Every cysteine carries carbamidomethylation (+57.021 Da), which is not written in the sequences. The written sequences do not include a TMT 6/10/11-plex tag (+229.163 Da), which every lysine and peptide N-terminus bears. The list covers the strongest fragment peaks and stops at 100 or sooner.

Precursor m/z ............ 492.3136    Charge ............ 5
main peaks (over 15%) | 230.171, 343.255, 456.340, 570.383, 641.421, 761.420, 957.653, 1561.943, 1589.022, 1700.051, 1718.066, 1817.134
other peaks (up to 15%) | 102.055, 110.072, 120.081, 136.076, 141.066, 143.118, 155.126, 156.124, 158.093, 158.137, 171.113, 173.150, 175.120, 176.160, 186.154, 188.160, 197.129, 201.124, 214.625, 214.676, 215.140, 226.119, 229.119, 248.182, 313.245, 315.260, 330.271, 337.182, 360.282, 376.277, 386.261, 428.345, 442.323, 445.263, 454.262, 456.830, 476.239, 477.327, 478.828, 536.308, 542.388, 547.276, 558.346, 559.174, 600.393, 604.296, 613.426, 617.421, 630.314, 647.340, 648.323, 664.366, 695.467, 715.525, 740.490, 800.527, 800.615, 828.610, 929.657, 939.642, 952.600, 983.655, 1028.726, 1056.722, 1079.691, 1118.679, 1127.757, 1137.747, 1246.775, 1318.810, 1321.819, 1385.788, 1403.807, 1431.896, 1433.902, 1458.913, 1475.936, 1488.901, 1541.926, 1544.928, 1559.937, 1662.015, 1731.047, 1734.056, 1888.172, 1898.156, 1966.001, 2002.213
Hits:
#1 LINAVELKKPQCK [0.99]
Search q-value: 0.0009
Source protein: Methionine--tRNA ligase, cytoplasmic (MARS1, P56192)
Position in protein: 424-436
Organism: Homo sapiens
Measured neutral mass: 2456.532 Da
Fragment annotation: immonium E = 102.055, int. AV-CO = 143.118, int. AV = 171.113, int. VE-CO = 201.124, int. PQ = 226.119, int. VE = 229.119, cleaved tag = 230.171, a1 = 315.260, b1 = 343.255, y1 = 376.277, a2 = 428.345, b2 = 456.340, y2 = 536.308, a3 = 542.388, b3 = 570.383, int. ELK = 600.393, a4 = 613.426, b4 = 641.421, y3-NH3 = 647.340, y3 = 664.366, int. KK = 715.525, b5 = 740.490, y4 = 761.420, int. LKK = 828.610, int. ELKK = 957.653, y5 = 1118.679, y6-NH3 = 1458.913, y6 = 1475.936, y7 = 1589.022, y8-H2O = 1700.051, y8 = 1718.066, y9 = 1817.134, y10 = 1888.172, y11 = 2002.213

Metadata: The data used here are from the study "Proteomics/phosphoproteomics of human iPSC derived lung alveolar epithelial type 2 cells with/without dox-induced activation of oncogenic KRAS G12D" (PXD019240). Sample species: Homo sapiens. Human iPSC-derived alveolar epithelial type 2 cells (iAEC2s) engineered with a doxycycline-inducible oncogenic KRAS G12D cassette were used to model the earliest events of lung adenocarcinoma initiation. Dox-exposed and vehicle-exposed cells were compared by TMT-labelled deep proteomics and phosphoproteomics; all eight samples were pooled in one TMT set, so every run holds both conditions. Digestion was done with trypsin. Instrument: Q Exactive HF-X. Where isotope peaks gave a fragment's charge, it was converted to its singly charged m/z.